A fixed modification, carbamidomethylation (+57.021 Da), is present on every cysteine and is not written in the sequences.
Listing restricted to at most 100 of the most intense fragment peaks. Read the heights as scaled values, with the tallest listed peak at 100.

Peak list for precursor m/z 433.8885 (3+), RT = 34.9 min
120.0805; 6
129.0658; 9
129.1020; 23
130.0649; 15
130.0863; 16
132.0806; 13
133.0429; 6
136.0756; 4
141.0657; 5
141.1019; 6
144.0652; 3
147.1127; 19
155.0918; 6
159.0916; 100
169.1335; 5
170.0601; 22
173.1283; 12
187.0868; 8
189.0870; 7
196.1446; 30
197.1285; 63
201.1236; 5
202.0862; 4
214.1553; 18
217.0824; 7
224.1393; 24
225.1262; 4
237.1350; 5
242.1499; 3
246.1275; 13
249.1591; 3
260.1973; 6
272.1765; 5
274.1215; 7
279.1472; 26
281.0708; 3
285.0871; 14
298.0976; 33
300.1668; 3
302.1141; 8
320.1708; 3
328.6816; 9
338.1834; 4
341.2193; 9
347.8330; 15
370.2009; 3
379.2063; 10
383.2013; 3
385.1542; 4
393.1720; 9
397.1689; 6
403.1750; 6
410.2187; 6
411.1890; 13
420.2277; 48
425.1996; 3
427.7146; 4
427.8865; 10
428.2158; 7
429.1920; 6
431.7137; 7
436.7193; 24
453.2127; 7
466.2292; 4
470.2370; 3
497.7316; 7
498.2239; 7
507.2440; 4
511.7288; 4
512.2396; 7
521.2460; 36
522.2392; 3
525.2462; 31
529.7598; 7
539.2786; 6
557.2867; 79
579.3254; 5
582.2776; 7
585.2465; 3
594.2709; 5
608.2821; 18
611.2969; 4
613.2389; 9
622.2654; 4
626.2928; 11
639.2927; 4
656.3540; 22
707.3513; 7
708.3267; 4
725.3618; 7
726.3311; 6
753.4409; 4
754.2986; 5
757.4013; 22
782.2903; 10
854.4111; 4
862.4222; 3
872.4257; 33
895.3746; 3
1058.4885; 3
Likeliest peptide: QLWDTVHCLK (99%)
Modifications: only the fixed ones
Explained intensity: 63%
Source protein: Glycogen [starch] synthase, liver (Gys2, Q8VCB3)
Neutral mass: 1298.644 Da
Residues the ladder does not order: Q1-L2
Identified fragments: 129.1020 -> y1-18 | 130.0863 -> y1-17 | 133.0429 -> imm C(cam) | 147.1127 -> y1 | 159.0916 -> imm W | 173.1283 -> internal TV-28 | 189.0870 -> internal DT-28 | 201.1236 -> internal TV | 214.1553 -> a2 | 217.0824 -> internal DT | 224.1393 -> b2-18 | 225.1262 -> b2-17 | 237.1350 -> internal VH | 242.1499 -> b2 | 246.1275 -> internal CL-28 | 260.1973 -> y2 | 274.1215 -> internal CL | 279.1472 -> y4^2+ | 298.0976 -> internal HC | 302.1141 -> internal WD | 320.1708 -> y5-17^2+ | 328.6816 -> y5^2+ | 338.1834 -> internal TVH | 370.2009 -> y6-18^2+ | 379.2063 -> y6^2+ | 410.2187 -> b3-18 | 420.2277 -> y3 | 427.7146 -> y7-18^2+ | 427.8865 -> precursor-18^3+ | 428.2158 -> precursor-17^3+ | 431.7137 -> b7-18^2+ | 436.7193 -> y7^2+ | 453.2127 -> internal DTVH | 511.7288 -> b8-18^2+ | 521.2460 -> y8-17^2+ | 525.2462 -> b4-18 | 529.7598 -> y8^2+ | 539.2786 -> y4-18 | 557.2867 -> y4 | 626.2928 -> b5-18 | 656.3540 -> y5 | 725.3618 -> b6-18 | 757.4013 -> y6 | 854.4111 -> y7-18 | 862.4222 -> b7-18 | 872.4257 -> y7

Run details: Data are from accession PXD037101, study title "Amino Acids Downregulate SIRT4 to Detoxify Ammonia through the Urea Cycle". The sample originates from Mus musculus. The sample: material: liver; extract: carbamyl-lysine peptide immunoenrichment. The peptides result from digestion with trypsin. The measurements used Orbitrap Fusion Lumos as the mass spectrometer and HCD for fragmentation.